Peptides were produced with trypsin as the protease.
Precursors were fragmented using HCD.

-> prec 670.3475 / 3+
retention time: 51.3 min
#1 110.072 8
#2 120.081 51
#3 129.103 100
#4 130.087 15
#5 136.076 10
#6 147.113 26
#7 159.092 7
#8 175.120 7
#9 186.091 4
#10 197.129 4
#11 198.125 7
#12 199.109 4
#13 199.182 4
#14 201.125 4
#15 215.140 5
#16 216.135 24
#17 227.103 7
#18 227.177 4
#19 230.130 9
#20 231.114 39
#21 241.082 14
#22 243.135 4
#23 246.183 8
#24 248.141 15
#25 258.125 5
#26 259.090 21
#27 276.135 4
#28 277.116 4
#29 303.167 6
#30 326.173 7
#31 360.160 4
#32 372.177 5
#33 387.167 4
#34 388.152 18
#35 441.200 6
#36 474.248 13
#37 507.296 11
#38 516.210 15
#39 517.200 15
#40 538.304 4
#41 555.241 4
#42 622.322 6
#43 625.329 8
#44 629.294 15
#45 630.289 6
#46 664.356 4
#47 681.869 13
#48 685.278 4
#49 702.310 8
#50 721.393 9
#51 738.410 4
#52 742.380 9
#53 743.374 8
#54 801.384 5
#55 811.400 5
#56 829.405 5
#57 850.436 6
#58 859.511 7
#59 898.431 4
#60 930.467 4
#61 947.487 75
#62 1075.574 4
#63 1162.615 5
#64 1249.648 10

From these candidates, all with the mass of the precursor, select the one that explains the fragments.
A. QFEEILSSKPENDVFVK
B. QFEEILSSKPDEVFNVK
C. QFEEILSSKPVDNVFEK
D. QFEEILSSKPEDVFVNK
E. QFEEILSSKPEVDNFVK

Choice E (QFEEILSSKPEVDNFVK). b and y ions matched: 14 for A, 13 for B, 11 for C, 13 for D and 16 for E.

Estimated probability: 99%
What each peak is: 120.081 F immonium, 129.103 y1-H2O, 130.087 y1-NH3, 147.113 y1, 197.129 y3²⁺, 198.125 internal SK-H2O, 199.109 internal PE-CO, 199.182 internal IL-CO, 201.125 internal LS, 215.140 internal EI-CO, 216.135 internal SK, 227.103 internal PE, 227.177 internal IL, 243.135 internal EI, 246.183 y2, 248.141 a2, 258.125 b2-H2O, 276.135 b2, 303.167 internal SSK, 326.173 internal PEV, 372.177 internal EEI, 387.167 b3-H2O, 388.152 b3-NH3, 441.200 internal PEVD, 474.248 y8²⁺, 507.296 y4, 516.210 b4-H2O, 517.200 b4-NH3, 555.241 internal PEVDN, 622.322 y5, 625.329 y11²⁺, 629.294 b5-H2O, 681.869 y12²⁺, 702.310 internal PEVDNF, 721.393 y6, 738.410 y13²⁺, 742.380 b6-H2O, 829.405 b7-H2O, 850.436 y7, 930.467 y8-NH3, 947.487 y8, 1075.574 y9, 1162.615 y10, 1249.648 y11